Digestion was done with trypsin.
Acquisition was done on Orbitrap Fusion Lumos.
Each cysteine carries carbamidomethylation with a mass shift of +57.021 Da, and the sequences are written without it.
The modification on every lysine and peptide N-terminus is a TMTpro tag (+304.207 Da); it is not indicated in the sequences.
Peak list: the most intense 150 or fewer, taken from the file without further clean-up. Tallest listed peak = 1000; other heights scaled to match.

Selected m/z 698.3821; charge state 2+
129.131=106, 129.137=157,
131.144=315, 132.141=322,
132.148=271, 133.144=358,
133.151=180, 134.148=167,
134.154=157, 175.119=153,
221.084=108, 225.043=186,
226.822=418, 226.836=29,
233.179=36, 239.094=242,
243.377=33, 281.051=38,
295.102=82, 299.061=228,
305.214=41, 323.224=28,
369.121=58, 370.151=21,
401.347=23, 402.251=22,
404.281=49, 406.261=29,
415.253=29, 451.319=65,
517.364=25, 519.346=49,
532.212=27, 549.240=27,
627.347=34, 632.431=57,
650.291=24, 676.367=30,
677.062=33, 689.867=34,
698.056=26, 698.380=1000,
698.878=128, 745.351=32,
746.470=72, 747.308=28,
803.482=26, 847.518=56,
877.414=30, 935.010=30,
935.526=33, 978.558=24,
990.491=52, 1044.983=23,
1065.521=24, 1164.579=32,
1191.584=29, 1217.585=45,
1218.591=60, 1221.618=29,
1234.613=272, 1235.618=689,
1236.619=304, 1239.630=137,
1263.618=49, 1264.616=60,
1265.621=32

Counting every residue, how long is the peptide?
Peptide length = 9 residues.

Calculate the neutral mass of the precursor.
From (m/z − 1.00728) × 2 we get 1394.750 Da.

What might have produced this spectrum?
#1 TLLNTMQDR: almost certain, 99%

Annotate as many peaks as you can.
698.380 prec++, 133.144 reporter ion, 132.141 reporter ion, 131.144 reporter ion, 132.148 reporter ion, 133.151 reporter ion, 134.148 reporter ion, 129.137 reporter ion, 134.154 reporter ion, 175.119 y1, 698.878 prec++ isotope, 129.131 reporter ion, 746.470 b4, 632.431 b3, 847.518 b5, 990.491 y8, 519.346 b2, 305.214 intact tag, 689.867 prec-NH3++, 877.414 y7, 406.261 b1, 747.308 y6-NH3, 549.240 y4, 532.212 y4-NH3, 978.558 b6, 650.291 y5

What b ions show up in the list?
b1, b2, b3, b4, b5 and b6.

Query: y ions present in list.
y1, y4, y5, y7 and y8.

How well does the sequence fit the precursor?
The error is -1.1 ppm relative to the theoretical m/z of 698.3829.